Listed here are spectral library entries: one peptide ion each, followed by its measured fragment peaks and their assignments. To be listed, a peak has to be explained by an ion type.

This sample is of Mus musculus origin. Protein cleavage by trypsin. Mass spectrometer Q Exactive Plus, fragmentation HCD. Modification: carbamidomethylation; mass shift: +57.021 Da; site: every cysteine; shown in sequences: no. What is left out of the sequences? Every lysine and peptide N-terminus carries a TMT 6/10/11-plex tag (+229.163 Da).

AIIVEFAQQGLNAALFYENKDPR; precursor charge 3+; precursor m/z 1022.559
101.0711 <23> = imm(Q)
112.0870 <10> = imm(R-NH3)
120.0807 <92> = imm(F)
136.0754 <22> = imm(Y)
157.1078 <12> = y1-H2O
158.0920 <29> = y1-NH3
175.1185 <184> = y1
186.0864 <20> = internal QG
200.1023 <21> = internal AQ
229.1176 <13> = internal VE
230.1695 <137> = intact tag
254.1603 <35> = y2-H2O
255.1443 <40> = y2-NH3
257.1237 <21> = internal QQ
272.1708 <999> = y2
273.2114 <36> = a1
301.2063 <136> = b1
386.2951 <45> = a2
414.2900 <165> = b2
499.3792 <23> = a3
527.3738 <151> = b3
587.3334 <33> = internal NKD
626.4424 <93> = b4
716.3757 <14> = internal ENKD
727.4893 <12> = a5
755.4835 <178> = b5
874.5548 <10> = a6
902.5508 <74> = b6
973.5892 <57> = b7
1101.6483 <31> = b8
1229.7052 <13> = b9
1286.7175 <11> = b10
1297.6694 <14> = y8
1389.2480 <12> = b21-NH3 2+
1397.7605 <34> = b21 2+
1398.2596 <67> = b21 2+ isotope
1410.7531 <18> = y9
1481.7926 <12> = y10
Conf.: 0.99

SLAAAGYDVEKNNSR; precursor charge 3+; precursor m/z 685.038
112.0869 <78> = imm(R-NH3)
136.0753 <536> = imm(Y)
158.0919 <123> = y1-NH3
175.1183 <519> = y1
230.1693 <999> = intact tag
245.1235 <77> = y2-NH3
262.1500 <840> = y2
279.0962 <53> = internal YD
289.2061 <133> = a1
317.2010 <502> = b1
336.1176 <64> = internal GYD
359.1664 <60> = y3-NH3
376.1919 <55> = y3
402.2900 <116> = a2
424.2495 <283> = y5 2+
430.2849 <326> = b2
473.3271 <90> = a3
490.2357 <79> = y4
501.3216 <409> = b3
538.3044 <847> = y7 2+
572.3584 <470> = b4
595.8167 <68> = y8 2+
643.3964 <238> = b5
679.0342 <103> = p-H2O 3+
679.3675 <201> = p-NH3 3+
700.4164 <341> = b6
705.8599 <56> = y10 2+
741.3790 <75> = y11 2+
776.8942 <85> = y12 2+
812.4142 <144> = y13 2+
830.4666 <56> = y5-NH3
847.4950 <55> = y5
868.9553 <89> = y14 2+
978.5056 <355> = b8
1075.6031 <58> = y7
1190.6215 <52> = y8
1410.7114 <72> = y10
Conf.: 0.99

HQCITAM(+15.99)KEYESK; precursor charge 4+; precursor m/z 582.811
101.0711 <90> = imm(Q)
102.0550 <41> = imm(E)
110.0713 <159> = imm(H)
133.0427 <220> = imm(C(cam))
136.0752 <132> = imm(Y)
230.1693 <999> = intact tag
248.1466 <186> = b2 2+
319.6483 <43> = b3-NH3 2+
328.1615 <528> = b3 2+
339.2326 <89> = a1
367.2278 <474> = b1
376.2745 <169> = y1
384.7032 <40> = b4 2+
426.2216 <192> = b5-H2O 2+
435.2273 <51> = b5 2+
463.3059 <244> = y2
467.2906 <48> = a2
495.2856 <300> = b2
592.3476 <155> = y3
621.3599 <130> = y6 2+
627.3201 <57> = a3
655.3164 <201> = b3
662.8770 <158> = y7-CH4SO 2+
694.8740 <43> = y7 2+
698.3948 <237> = y8-CH4SO 2+
730.3932 <72> = y8 2+
748.9183 <343> = y9-CH4SO 2+
755.4097 <116> = y4
780.9169 <117> = y9 2+
884.4489 <49> = y5
Conf.: 0.99

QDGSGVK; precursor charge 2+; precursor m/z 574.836
230.1696 <999> = intact tag
330.2330 <123> = a1
358.2274 <186> = b1
376.2747 <336> = y1
473.2545 <372> = b2
475.3438 <44> = y2
530.2782 <28> = b3
532.3644 <76> = y3
565.8329 <68> = p-H2O 2+
589.3124 <30> = a4
617.3074 <51> = b4
619.3975 <50> = y4
674.3303 <100> = b5
676.4177 <331> = y5
745.4044 <58> = a6
773.3966 <77> = b6
791.4487 <125> = y6
Conf.: 0.99

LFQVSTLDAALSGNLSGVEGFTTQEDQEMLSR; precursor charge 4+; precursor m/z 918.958
101.0710 <133> = imm(Q)
120.0805 <609> = imm(F)
173.1277 <570> = internal LS-CO
175.1182 <402> = y1
187.0706 <183> = internal DA
201.1225 <543> = internal LS
215.1382 <202> = internal TL
228.1333 <144> = internal QV
229.1175 <325> = internal LD
230.1691 <415> = intact tag
258.1071 <248> = internal QE
258.1438 <137> = internal LSG
259.1015 <172> = internal SGN
262.1498 <588> = y2
300.1545 <155> = internal LDA
330.1645 <366> = internal TLD
343.2522 <246> = b1
372.1879 <192> = internal LSGN
375.2334 <320> = y3
417.1964 <339> = internal STLD
490.3205 <310> = b2
506.2739 <307> = y4
618.3787 <926> = b3
635.3152 <157> = y5
717.4457 <999> = b4
763.3721 <377> = y6
786.4670 <170> = b5-H2O
804.4784 <480> = b5
878.3993 <331> = y7
887.5135 <391> = b6-H2O
905.5261 <286> = b6
1007.4402 <398> = y8
1133.6368 <278> = b8
1204.6703 <169> = b9
1236.5460 <226> = y10
1275.7130 <244> = b10
1337.5975 <243> = y11
1541.6807 <152> = y13
1542.6809 <182> = y13 isotope
Conf.: 0.99

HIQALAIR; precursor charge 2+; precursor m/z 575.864
110.0711 <216> = imm(H)
112.0867 <47> = imm(R-NH3)
157.1322 <247> = internal AL-CO
158.0916 <161> = y1-NH3
175.1180 <775> = y1
185.1274 <92> = internal AL
230.1689 <999> = intact tag
256.1642 <55> = internal ALA
271.1746 <106> = y2-NH3
288.2015 <64> = y2
313.1847 <107> = internal IQA
339.2322 <168> = a1
340.2061 <473> = b4 2+
342.2121 <46> = y3-NH3
359.2380 <43> = y3
367.2271 <475> = b1
384.2222 <40> = internal QALA
396.7484 <101> = b5 2+
432.2664 <83> = b6 2+
452.3155 <53> = a2
472.3205 <44> = y4
480.3100 <189> = b2
543.3590 <64> = y5
567.3526 <45> = p-NH3 2+
608.3688 <155> = b3
671.4151 <176> = y6
679.4046 <265> = b4
784.4984 <305> = y7
792.4880 <181> = b5
863.5241 <223> = b6
Conf.: 0.99